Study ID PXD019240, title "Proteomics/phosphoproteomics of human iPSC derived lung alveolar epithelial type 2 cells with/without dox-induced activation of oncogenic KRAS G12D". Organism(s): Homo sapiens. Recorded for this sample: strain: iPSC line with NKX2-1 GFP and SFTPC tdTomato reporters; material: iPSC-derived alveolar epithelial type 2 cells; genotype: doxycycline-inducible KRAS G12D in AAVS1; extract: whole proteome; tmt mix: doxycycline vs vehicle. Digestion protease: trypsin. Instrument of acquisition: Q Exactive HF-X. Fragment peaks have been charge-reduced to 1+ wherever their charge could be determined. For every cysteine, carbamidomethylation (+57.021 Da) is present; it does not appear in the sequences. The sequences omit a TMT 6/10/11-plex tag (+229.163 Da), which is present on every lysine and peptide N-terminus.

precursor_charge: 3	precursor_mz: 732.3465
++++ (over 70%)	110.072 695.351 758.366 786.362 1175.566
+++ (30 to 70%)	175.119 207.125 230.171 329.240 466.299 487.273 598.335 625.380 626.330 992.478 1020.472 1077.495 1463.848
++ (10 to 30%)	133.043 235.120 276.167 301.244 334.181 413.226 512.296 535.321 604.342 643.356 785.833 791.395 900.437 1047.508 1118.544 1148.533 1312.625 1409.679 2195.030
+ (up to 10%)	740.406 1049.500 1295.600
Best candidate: VHCCPHGAFCDLVHTR
Match confidence: 99%
Modifications: only the fixed ones
Chemical formula: C90[13C]4H144N29[15N]O25S3
Calculated monoisotopic mass: 2194.0186 Da
Error: -0.4 ppm
Bonds covered: 15 of 15
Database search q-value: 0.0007
Neutral mass: 2194.018 Da
Order taken from the database: none
Identified fragments: 110.07: immonium H, 133.04: immonium C(cam), 175.12: y1, 207.13: int(PH-CO), 230.17: whole tag, 235.12: int(PH), 276.17: y2, 301.24: a1, 329.24: b1, 413.23: y3, 466.30: b2, 512.30: y4, 598.34: a3, 625.38: y5, 626.33: b3, 740.41: y6, 758.37: a4, 785.83: b11++, 786.36: b4, 900.44: y7, 992.48: a6, 1020.47: b6, 1047.51: y8, 1049.50: a7, 1077.50: b7, 1118.54: y9, 1148.53: b8, 1175.57: y10, 1295.60: b9, 1312.63: y11, 1409.68: y12, 2195.03: precursor